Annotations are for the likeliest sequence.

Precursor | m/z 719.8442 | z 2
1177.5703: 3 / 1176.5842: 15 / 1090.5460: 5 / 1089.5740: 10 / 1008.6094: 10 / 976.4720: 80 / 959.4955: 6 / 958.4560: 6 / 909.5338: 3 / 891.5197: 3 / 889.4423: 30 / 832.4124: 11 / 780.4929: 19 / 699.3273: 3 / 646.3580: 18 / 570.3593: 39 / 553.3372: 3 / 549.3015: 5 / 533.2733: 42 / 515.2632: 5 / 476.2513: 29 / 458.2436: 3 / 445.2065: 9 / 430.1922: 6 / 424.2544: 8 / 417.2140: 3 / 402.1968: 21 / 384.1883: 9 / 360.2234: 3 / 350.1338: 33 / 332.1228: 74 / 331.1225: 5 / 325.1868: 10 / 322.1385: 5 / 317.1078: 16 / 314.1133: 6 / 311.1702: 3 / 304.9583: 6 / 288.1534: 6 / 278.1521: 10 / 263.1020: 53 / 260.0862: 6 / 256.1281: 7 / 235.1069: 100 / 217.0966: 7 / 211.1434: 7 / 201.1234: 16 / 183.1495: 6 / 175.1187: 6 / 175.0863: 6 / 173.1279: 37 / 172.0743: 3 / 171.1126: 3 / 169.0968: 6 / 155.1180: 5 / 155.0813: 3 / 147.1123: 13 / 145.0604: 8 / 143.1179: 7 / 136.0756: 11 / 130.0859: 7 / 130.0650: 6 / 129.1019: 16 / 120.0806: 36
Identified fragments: y1 +K (147.1123) | y2 +M (278.1521) | y4 +PT (476.2513) | y5 +G (533.2733) | y6 +L (646.3580) | y8 +GE (832.4124) | y9 +G (889.4423) | y10 +S (976.4720) | y12 +SI (1176.5842) | b2 +DF (263.1020) | b3 +S (350.1338) | y1-H2O (129.1019) | y1-NH3 (130.0859) | y4-H2O (458.2436) | y5-H2O (515.2632) | y10-H2O (958.4560) | b3-H2O (332.1228) | b4-H2O (445.2065) | a2 (235.1069) | a3 (322.1385) | internal LG-CO (143.1179) | internal GP (155.0813) | internal LG (171.1126) | internal SI-CO (173.1279) | internal SI (201.1234) | internal GPT (256.1281) | internal SIS (288.1534) | internal SGGE (331.1225) | imm. F (120.0806)
Interpretation: DFSISGGELGPTMK, 0.99
Monoisotopic mass: 1437.6810 Da
Precursor mass error: -5.0 ppm
Explained intensity: 71%
Bonds covered: 10 of 13
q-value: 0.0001
Protein: Long-chain-fatty-acid--CoA ligase ACSBG1 (Acsbg1, Q99PU5)
Probable second peptide in the scan: SGDGIVEPIPLNVK, charge 2, m/z 719.40; its peaks: b2 (145.0604) | b3 (260.0862) | b4 (317.1078) | y3 (360.2234) | b5 (430.1922) | y5 (570.3593) | y7 (780.4929) | y8 (909.5338) | y9 (1008.6094)

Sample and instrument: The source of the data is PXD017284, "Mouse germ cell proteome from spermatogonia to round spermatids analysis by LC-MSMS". The sample derives from Mus musculus. Experimental condition: material: male germ cells; fraction: fraction 2. Proteins were proteolysed with trypsin. Fragment spectra were generated by HCD and measured on Q Exactive HF.